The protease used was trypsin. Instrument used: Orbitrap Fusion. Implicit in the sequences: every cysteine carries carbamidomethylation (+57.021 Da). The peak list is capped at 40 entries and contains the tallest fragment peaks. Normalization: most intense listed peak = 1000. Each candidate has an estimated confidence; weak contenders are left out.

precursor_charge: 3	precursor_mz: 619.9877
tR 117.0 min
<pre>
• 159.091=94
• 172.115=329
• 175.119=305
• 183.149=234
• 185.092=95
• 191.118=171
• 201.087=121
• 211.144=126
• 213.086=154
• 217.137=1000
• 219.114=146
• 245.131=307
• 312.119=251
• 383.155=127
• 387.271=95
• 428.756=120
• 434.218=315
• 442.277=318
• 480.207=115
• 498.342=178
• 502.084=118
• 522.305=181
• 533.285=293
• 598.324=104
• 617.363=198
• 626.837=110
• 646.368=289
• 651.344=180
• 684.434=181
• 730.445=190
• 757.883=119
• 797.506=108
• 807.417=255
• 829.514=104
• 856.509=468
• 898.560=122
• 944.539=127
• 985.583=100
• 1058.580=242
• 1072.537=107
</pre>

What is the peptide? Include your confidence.
MIVFDGHNDVLTELVR (0.99)

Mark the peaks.
y1 (175.119), a2 (217.137), b2 (245.131), y3 (387.271), y10++ (598.324), y5 (617.363), y11++ (626.837), y6 (730.445), y13++ (757.883), y14++ (807.417), y7 (829.514), y8 (944.539), y9 (1058.580)

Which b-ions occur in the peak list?
b2.

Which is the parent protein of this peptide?
Renal dipeptidase family protein (SPO1311, Q5LTV1, Ruegeria pomeroyi), residues 1 to 16.

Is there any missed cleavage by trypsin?
It has none.

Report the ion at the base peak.
m/z 217.137 = a2; the first 2 residues (MI), charge 1+, minus CO.